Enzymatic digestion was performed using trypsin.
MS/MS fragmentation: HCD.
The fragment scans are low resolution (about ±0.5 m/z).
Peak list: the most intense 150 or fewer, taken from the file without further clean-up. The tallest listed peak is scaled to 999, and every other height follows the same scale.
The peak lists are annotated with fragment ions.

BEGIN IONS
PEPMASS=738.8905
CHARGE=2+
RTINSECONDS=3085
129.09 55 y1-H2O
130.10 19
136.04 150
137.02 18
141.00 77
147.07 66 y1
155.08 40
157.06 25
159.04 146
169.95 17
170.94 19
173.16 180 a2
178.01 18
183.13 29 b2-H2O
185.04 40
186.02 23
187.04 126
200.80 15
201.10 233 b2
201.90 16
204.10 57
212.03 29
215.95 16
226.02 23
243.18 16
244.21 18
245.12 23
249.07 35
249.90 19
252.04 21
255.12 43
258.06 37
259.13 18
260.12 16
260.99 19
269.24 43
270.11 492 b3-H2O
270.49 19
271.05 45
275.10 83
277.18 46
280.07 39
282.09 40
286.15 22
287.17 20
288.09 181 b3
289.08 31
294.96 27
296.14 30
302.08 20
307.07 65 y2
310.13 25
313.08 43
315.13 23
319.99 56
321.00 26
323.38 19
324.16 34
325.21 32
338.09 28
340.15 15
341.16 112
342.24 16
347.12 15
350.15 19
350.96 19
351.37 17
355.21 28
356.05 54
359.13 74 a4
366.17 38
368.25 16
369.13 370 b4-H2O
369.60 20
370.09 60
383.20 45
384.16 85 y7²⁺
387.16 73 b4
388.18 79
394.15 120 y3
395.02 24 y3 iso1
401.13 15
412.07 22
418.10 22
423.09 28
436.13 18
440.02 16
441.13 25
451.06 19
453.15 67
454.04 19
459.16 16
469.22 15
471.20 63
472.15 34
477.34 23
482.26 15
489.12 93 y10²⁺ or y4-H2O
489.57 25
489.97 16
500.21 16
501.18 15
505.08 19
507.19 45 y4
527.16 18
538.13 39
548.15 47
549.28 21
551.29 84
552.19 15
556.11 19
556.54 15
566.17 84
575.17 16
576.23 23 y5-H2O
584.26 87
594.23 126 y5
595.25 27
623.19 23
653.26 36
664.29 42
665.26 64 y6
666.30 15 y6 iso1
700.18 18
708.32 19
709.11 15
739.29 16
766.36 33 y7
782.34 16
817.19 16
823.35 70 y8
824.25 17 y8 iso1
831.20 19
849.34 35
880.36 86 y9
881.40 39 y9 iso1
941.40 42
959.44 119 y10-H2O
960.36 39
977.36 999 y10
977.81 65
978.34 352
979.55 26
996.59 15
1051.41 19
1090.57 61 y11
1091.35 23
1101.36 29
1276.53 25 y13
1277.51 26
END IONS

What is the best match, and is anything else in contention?
1. SLSVIPGGTASISC[Carbamidomethyl]K, 99%

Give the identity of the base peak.
m/z 977.36 is y10: the last 10 residues (PGGTASISCK), charge 1+.

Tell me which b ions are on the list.
b2, b3 and b4.

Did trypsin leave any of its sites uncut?
No missed cleavages.

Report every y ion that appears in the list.
y1, y2, y3, y4, y5, y6, y7, y8, y9, y10, y11 and y13.